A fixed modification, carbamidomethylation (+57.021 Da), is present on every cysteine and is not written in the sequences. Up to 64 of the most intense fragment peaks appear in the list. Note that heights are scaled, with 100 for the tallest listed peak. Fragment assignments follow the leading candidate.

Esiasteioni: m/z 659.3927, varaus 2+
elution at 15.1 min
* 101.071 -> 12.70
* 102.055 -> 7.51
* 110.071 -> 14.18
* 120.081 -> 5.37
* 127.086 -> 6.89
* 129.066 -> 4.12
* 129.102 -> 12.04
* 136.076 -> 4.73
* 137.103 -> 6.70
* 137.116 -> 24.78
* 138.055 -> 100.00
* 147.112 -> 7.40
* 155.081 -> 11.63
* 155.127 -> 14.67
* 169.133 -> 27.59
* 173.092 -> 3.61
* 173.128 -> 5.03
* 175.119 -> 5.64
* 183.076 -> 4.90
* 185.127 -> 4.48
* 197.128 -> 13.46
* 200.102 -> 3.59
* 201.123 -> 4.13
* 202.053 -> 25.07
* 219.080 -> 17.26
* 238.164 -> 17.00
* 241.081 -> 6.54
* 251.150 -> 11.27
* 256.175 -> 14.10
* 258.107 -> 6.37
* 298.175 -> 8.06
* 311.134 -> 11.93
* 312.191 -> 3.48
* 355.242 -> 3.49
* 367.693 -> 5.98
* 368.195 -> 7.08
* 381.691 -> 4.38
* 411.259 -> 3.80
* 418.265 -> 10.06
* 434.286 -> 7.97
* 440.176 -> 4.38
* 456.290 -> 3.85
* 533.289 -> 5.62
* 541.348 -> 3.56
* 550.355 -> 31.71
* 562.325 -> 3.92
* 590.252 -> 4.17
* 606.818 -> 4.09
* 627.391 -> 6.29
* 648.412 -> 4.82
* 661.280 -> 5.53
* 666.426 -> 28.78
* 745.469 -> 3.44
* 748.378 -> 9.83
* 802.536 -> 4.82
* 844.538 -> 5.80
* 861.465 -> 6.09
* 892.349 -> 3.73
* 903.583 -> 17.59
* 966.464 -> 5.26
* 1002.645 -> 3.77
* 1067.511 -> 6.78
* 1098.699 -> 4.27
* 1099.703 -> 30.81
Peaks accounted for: 550.355 y10++, 1099.703 y10, 666.426 y6, 137.116 y1-H2O, 903.583 y8, 219.080 b2, 238.164 y2-H2O, 155.127 y1, 256.175 y2, 155.081 b2-CH4SO, 298.175 internal PVT, 434.286 internal PVTK(+8.01), 627.391 precursor-CH4SO++, 648.412 y6-H2O, 802.536 y7, 456.290 y4, 411.259 internal PITV, 1002.645 y9, 541.348 y10-H2O++, 355.242 y3, 312.191 internal PIT
Shortlist:
  AM(+15.99)PVTK(+8.01)PITVTK(+8.01) (prob. 0.99)
Modified residues: oxidation on M2, a heavy SILAC label on K6 and a heavy SILAC label on K12
Molecular formula: C46[13C]12H104N10[15N]4O17S
Matched intensity: 39%
Order not shown by the fragments: A1-M2, P7-I8

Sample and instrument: Derived from Homo sapiens. Recorded for this sample: strain: HEK293T; material: nuclear extract pull-down; extract: mononucleosome pull-down, in-gel digest; bait: H2AK119ub1 mononucleosome and unmodified H2A mononucleosome mixed. Proteins were digested with trypsin. Instrument: Q Exactive (fragmentation by HCD).